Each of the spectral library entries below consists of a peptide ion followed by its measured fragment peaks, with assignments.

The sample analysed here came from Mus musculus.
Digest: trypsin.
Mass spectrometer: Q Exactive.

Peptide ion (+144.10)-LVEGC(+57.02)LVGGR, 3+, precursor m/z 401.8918
101.0710 8
102.0550 4 immonium E
103.0750 13
110.0710 32
112.0870 6 immonium R-NH3
120.0810 5
133.0430 17 immonium C(cam)
133.0860 12
136.0760 5
145.1080 33 whole tag
145.1140 4
147.1020 7
158.0920 39 y1-NH3
169.0610 3
172.1080 5
175.1190 68 y1
185.1650 7
198.0870 4
199.1800 8
202.1290 6
215.1140 16 y2-NH3
216.1460 4
227.0660 4
227.1750 4
228.1820 6
230.1980 15 a1
232.1400 7 y2
246.1270 4
254.1250 8
255.1090 4
258.1930 49 b1
265.6640 17
271.1760 7
272.1350 26 y3-NH3
279.6610 3
288.1750 11
289.1620 100 y3
291.2150 27
301.1990 4
303.1790 4
315.2150 5
316.1730 4
329.2670 4 a2
357.2620 31 b2
366.2490 3
371.2040 10 y4-NH3
374.2520 5
384.2360 7
388.2300 91 y4
390.2830 8
416.2630 5
421.2570 9
444.2570 19
458.3100 5 a3
486.3050 37 b3
501.3140 25 y5
525.3160 3 b4-H2O
530.3220 4
543.3260 28 b4
557.3430 4
560.3530 25
612.3470 35
675.3620 24 a5
703.3570 13 b5
Estimated confidence: confident, 99%

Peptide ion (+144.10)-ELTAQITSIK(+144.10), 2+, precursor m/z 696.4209
101.0710 4 immonium Q
110.0710 15
120.0810 6
136.0760 8
145.1080 38 whole tag
175.1190 15
197.1290 5 LT-H2O internal
200.1030 5 AQ internal
215.1390 6 LT internal
228.1820 5
246.1570 31 a1
246.1920 5
260.1360 4
264.1820 5
274.1520 63 b1
291.2150 100 y1
292.1780 25
301.1500 6 TAQ internal
308.1730 4
357.2620 5
359.2410 6 a2
363.2510 4
387.2360 32 b2
391.2460 28
404.2990 40 y2
414.2360 5 LTAQ internal
436.2310 6
444.2570 10
470.2730 34 b3-H2O
476.3360 5
488.2830 21 b3
491.3310 39 y3
504.3310 17
515.2950 8
518.3430 5
541.3100 18 b4-H2O
545.2960 5
559.3210 28 b4
573.2960 5
573.3510 5
574.3700 4 y4-H2O
576.3490 14
582.2720 14
583.2740 47
591.3630 5
592.3790 49 y4
619.2680 4
652.2750 5
659.3860 8 a5
669.3700 4 b5-H2O
686.3750 4
687.3780 43 b5
704.4170 7
705.4690 22 y5
800.4630 10 b6
815.5130 5 y6-H2O
816.4970 10 y6-NH3
818.5110 4
833.5210 11 y6
883.5020 4 b7-H2O
904.5580 15 y7
1005.6060 14 y8
1118.6910 10 y9
1247.7419 11
Estimated confidence: confident, 99%

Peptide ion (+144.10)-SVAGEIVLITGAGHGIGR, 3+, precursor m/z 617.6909
110.0710 7 immonium H
120.0810 10
136.0760 5
145.1080 5 whole tag
158.0920 2 y1-NH3
159.0770 2 TG internal
159.0920 6
175.1190 10 y1
185.1650 2 IV-CO internal
195.0870 3 GH internal
199.1810 5
213.1600 3 IV internal
215.1390 3 IT internal
232.1400 8 b1
270.1560 6 y5++
291.2150 11
298.6660 3 y6++
331.2100 7 b2
334.1860 2 y7++
351.2010 3
362.6960 5 y8++
390.2840 4
396.1990 2
400.7350 6
402.2460 27 b3
404.2150 3 y9-H2O++
413.2200 10 y9++
424.1940 2
447.7500 3
448.2510 3
459.2680 10 b4
462.2850 3
472.2800 3
481.2150 3
493.2530 3
539.3050 7 y5
548.3530 4
560.3170 7 a5
586.3090 2
587.3100 4
588.3110 100 b5
594.2990 4
596.3270 16 y6
599.3420 3
600.3450 3
662.3390 3
667.3640 11 y7
673.4010 6 a6
700.3940 4
701.3960 93 b6
707.3630 3 y8-NH3
724.3850 43 y8
765.4020 2
772.4670 3 a7
781.4070 5
800.4640 56 b7
807.4210 4 y9-H2O
808.4120 4 y9-NH3
825.4330 74 y9
913.5490 11 b8
920.5070 3 y10-H2O
938.5170 31 y10
1051.6021 16 y11
1150.6710 3 y12
Estimated confidence: confident, 99%

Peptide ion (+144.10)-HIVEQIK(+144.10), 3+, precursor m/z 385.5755
101.0710 6 immonium Q
101.0880 1
101.1070 2
102.0550 7 immonium E
102.1040 2
104.1110 3
110.0710 9 immonium H
120.0810 5
129.0660 9
136.0760 3
143.1090 1
145.1080 19 whole tag
145.1140 2
158.0920 3
163.1190 3
175.1190 14
179.0650 17
181.0690 7
185.1650 2
196.1440 3
197.1290 8
201.1240 2
214.1550 2
228.1820 3
230.1980 2
233.6670 11
240.0980 4 EQ-H2O internal
241.0820 1
246.1570 1
246.1930 7
254.1730 6 a1
257.6770 4
258.1090 2 EQ internal
258.1930 2
274.1880 2 y1-NH3
282.1680 52 b1
289.2110 4
291.2150 100 y1
297.6960 2
301.1990 4
308.1600 4
312.1850 2 b4++
315.2150 2
353.2230 3
358.2570 4
367.2580 4 a2
375.2010 2
383.7200 2
388.2680 2
395.2520 36 b2
402.2460 2
404.2990 31 y2
446.2370 7
466.3270 2 a3
494.3210 11 b3
514.3500 3 y3-H2O
515.3310 28 y3-NH3
532.3580 2 y3
561.3370 2
623.3640 6 b4
625.3300 4
626.3670 11
643.3900 3 y4-H2O
661.4010 2 y4
Estimated confidence: confident, 99%

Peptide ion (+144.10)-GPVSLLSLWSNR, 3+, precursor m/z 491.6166
120.0810 22
145.1080 11 whole tag
145.1140 4
158.0920 8 y1-NH3
159.0920 6 immonium W
175.1190 44 y1
198.0880 7
199.1810 4
228.1340 5
233.1650 17
247.1010 5
261.1600 5
264.1820 4
291.2150 12
292.1770 16
315.2150 5
344.0340 25
370.2320 4
376.1920 6 y3
398.2520 5 b3
400.3030 6
402.9820 5
405.2610 14
428.2990 34
467.2720 12 b4-H2O
476.9410 5
485.2830 7 b4
508.2880 4
513.3890 4
518.3470 9
534.7940 5
535.2970 6
541.3830 39
562.2730 9 y4
580.3560 8 b5-H2O
586.3340 4
591.3360 31
595.3580 4
598.3700 5 b5
609.3340 4
632.3910 11
642.8570 8
649.8630 4
654.4680 9
655.8640 5
664.8700 100
668.3380 9
706.3870 12
711.3430 10
725.9300 5
762.3880 6 y6
768.5120 7
780.4770 5 b7-H2O
895.4680 6
938.4690 5
979.5560 4
1008.5460 8
1027.5590 6
1046.6030 7
1051.5520 10
1126.6250 14
1159.6810 4
1172.6360 5
1306.7540 6
Estimated confidence: confident, 99%